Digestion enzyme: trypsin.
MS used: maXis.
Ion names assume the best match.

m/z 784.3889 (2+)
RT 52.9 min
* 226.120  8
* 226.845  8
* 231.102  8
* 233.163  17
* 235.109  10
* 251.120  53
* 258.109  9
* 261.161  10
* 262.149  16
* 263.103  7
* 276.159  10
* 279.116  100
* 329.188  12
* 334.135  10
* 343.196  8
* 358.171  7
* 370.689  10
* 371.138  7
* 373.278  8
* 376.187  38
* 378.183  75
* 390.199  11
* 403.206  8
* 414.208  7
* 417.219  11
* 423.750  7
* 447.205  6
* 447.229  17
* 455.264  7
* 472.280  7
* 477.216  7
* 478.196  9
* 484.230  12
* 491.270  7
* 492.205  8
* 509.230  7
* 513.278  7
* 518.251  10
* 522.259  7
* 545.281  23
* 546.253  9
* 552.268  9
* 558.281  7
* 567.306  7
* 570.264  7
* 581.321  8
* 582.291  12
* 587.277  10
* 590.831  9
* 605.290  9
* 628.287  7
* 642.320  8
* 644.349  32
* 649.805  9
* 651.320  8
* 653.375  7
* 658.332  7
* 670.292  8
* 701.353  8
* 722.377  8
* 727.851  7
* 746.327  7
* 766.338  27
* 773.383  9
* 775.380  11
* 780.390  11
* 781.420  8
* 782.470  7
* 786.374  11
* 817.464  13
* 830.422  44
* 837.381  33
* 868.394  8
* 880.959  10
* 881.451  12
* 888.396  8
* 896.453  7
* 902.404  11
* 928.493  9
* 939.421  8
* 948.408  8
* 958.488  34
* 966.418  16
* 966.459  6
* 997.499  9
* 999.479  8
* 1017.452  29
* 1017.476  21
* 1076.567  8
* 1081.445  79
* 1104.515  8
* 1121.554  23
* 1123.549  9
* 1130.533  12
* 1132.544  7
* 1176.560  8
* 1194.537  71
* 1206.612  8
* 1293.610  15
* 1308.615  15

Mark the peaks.
y3 (417.219) | y4 (545.281) | y5 (644.349) | y6 (830.422) | y7 (958.488) | y8 (1121.554) | y11++ (727.851) | b2 (261.161) | b3 (376.187) | b4 (447.229) | y8-NH3 (1104.515) | b3-H2O (358.171) | a2 (233.163) | prec-H2O++ (775.380)

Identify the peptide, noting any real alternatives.
IFDAYQWVQQNR
Assignment confidence: 99%

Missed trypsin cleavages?
No site was missed.

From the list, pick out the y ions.
y3, y4, y5, y6, y7, y8 and y11.